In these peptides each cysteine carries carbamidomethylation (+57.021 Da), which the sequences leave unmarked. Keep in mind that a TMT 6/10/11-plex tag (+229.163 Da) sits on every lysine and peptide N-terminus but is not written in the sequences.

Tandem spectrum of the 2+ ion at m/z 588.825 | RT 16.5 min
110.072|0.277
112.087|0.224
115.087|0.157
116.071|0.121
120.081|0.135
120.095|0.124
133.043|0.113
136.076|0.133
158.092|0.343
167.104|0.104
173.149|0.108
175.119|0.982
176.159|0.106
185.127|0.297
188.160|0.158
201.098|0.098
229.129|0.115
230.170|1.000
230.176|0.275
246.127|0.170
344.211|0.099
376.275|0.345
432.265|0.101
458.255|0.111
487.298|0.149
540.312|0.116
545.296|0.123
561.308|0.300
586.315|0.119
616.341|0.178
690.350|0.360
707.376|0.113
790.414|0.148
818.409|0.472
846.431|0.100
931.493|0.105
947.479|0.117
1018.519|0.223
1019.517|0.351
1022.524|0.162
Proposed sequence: TTQ(deam)EQLAR [near certain, 99%]
Modifications: deamidation on Q3
Chemical formula: C46[13C]4H86N13[15N]O18
Calculated mass: 1175.6349 Da
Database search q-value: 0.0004
From protein: Ribosome-binding protein 1 (RRBP1, Q9P2E9)
Residues: 1376-1383
Protein's organism: Homo sapiens
Fragment ions: {"230.170": "intact tag", "175.119": "y1", "818.409": "b5", "690.350": "b4", "158.092": "y1-NH3", "561.308": "b3", "112.087": "immonium R-NH3", "616.341": "y5", "487.298": "y4", "790.414": "a5", "229.129": "y2-NH3", "931.493": "b6", "432.265": "b2", "846.431": "y7"}

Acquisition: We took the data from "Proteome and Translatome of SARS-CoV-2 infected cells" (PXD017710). The sample under study is from Homo sapiens. Digestion was done with trypsin. The peptide ions were fragmented by HCD; the mass spectrometer was Q Exactive HF.